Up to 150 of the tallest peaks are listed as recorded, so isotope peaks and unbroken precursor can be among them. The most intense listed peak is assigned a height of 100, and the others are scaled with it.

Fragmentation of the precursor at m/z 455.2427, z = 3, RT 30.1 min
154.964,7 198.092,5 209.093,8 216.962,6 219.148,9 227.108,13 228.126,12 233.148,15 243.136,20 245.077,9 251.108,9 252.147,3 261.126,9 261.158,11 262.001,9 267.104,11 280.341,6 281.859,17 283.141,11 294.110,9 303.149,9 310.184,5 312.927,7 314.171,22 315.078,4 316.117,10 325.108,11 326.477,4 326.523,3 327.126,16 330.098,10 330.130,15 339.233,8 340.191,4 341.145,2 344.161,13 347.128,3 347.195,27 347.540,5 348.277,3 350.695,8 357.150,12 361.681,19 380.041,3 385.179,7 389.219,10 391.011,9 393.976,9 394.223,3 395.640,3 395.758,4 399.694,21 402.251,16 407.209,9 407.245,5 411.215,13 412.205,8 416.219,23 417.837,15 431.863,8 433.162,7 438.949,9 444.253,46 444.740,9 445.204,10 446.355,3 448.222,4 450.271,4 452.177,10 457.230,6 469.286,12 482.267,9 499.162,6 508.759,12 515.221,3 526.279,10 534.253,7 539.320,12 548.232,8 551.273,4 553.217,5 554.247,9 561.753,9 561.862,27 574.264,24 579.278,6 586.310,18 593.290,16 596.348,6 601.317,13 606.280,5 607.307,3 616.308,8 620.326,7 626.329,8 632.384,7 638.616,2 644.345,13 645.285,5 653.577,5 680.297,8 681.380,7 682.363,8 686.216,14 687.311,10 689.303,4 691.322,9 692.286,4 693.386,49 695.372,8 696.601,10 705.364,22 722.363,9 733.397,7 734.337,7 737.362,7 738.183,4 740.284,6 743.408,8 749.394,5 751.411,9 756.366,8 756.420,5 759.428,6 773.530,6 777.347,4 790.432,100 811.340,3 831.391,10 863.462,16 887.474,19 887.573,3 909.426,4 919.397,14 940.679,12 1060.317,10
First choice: ELAYPPPGQVHR
Assignment confidence: tentative
Next best: none close
Explained peaks:
- 243.136: b2
- 283.141: internal PGQ
- 314.171: b3
- 347.195: y6++
- 394.223: y3-NH3
- 444.253: y8++
- 586.310: b11-H2O++
- 682.363: precursor++
- 693.386: y6
- 790.432: y7
- 887.474: y8

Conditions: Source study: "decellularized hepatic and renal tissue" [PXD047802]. The sample was prepared from Mus musculus. Cleaved with trypsin. MS/MS acquired on impact II.